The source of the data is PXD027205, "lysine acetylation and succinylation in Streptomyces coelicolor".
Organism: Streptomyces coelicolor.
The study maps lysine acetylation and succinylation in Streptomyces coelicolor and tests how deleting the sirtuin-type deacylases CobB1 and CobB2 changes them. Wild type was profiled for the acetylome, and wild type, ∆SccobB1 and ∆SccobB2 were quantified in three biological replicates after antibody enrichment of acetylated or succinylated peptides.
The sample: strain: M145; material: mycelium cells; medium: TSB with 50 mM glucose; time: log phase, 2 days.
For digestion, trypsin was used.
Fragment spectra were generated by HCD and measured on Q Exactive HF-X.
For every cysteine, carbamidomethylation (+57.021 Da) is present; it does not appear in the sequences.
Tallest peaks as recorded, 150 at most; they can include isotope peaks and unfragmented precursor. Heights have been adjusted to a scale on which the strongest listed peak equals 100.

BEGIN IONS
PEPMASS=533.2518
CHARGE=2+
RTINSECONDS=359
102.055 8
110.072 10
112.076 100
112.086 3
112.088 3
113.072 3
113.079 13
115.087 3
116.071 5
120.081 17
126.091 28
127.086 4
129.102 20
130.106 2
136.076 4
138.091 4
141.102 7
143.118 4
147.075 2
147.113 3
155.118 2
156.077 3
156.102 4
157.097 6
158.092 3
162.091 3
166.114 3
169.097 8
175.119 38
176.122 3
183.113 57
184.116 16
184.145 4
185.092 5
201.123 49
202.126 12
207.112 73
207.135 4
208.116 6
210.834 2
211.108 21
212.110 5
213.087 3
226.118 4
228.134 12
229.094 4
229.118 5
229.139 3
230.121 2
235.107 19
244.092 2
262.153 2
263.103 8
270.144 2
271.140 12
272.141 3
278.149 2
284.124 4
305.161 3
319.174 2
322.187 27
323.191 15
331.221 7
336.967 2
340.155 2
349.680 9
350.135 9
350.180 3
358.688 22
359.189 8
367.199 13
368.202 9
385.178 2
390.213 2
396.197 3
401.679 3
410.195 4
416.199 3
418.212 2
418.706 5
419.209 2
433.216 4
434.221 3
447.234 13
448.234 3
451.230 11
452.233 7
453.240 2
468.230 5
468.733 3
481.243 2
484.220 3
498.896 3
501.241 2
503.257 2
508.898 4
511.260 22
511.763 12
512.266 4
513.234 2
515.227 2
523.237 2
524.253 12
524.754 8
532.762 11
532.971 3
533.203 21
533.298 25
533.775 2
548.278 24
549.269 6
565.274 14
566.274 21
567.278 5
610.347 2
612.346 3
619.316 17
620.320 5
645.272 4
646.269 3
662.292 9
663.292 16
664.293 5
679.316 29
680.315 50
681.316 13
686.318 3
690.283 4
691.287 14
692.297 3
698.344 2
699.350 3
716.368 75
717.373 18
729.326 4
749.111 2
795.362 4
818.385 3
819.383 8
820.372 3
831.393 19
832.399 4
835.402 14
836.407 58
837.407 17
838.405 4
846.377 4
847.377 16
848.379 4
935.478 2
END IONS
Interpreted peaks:
ion	m/z
y1	175.119
y2	262.153
y3	390.213
y4	447.234
y5	548.278
y6	619.316
y7	716.368
y7^2	358.688
y8	831.393
y8^2	416.199
b2	235.107
b3	350.135
y1-NH3	158.092
y7-NH3	699.350
y7-H2O^2	349.680
a2	207.112
parent-H2O^2	524.253
int PAT	270.144
int DPA	284.124
Imm-R-NH3	112.086
Imm-F	120.081
y1 isotope	176.122
a2 isotope	208.116
y7-H2O^2 isotope	350.180
y7^2 isotope	359.189
y4 isotope	448.234
parent-H2O^2 isotope	524.754
y6 isotope	620.320
y7 isotope	717.373
y8 isotope	832.399
Sequence: SFDPATGQSR
ID confidence: confident, 99%
Modifications: none; Elemental formula: C44H68N14O17; Precursor error: +0.3 ppm; Backbone bonds with an ion: 8 of 9; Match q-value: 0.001; Organism: Streptomyces coelicolor; Observed mass: 1064.489 Da; Residues the ladder does not order: S1-F2